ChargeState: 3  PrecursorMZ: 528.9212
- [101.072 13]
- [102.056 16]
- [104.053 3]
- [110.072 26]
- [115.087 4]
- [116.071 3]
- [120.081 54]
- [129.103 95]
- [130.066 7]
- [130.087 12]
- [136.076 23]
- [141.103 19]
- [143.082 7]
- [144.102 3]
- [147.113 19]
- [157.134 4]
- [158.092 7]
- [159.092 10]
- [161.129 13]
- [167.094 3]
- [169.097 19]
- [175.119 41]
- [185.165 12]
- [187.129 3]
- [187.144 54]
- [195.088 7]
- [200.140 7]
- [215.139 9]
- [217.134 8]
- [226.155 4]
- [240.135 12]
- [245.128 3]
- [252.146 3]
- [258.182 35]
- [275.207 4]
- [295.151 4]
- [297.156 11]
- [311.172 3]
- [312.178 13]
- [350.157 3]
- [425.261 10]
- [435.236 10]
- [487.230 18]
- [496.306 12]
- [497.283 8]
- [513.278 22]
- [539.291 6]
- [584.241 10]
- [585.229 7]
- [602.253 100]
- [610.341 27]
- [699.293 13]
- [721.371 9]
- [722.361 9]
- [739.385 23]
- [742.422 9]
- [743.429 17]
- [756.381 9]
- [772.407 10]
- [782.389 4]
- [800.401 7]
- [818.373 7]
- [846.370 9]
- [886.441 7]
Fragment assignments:
- immonium Q, 101.072
- immonium E, 102.056
- immonium H, 110.072
- immonium F, 120.081
- y(1)-NH3+, 158.092
- y(1)+, 175.119
- PF-CO internal, 217.134
- PF internal, 245.128
- y(2)-NH3+, 295.151
- y(2)+, 312.178
- b(6)++, 350.157
- y(3)+, 425.261
- b(4)+, 487.230
- y(4)+, 496.306
- b(5)-H2O+, 584.241
- b(5)-NH3+, 585.229
- b(5)+, 602.253
- y(5)+, 610.341
- y(6)-H2O+, 721.371
- y(6)-NH3+, 722.361
- y(6)+, 739.385
- b(7)+, 846.370
- y(7)+, 886.441
Proposed sequence: RQSDDPFENALHR
Certainty: very high
Other possibilities: none close
Calculated mass: 1583.7441 Da | Intensity explained: 45% | Bonds covered: 9 of 12 | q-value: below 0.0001 | From protein: ATP-dependent RNA helicase cyt-19, mitochondrial (cyt-19, Q1K8F7) | Location: 598-610 | Organism: Neurospora crassa | Observed mass: 1583.742 Da | Residues the ladder does not order: R1-D4

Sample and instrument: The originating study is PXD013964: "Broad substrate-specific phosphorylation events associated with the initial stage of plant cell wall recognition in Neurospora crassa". organism=Neurospora crassa. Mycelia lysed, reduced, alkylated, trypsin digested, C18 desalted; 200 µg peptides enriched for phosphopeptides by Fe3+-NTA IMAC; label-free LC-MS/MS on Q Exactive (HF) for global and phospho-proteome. Sample details: strain: FGSC 2489; genotype: wild type; medium: Vogel's salts, pre-grown on 2% sucrose; treatment: D-galacturonic acid + L-rhamnose; dose: 1 mM each; time: 2 minute. Proteolytic enzyme: trypsin.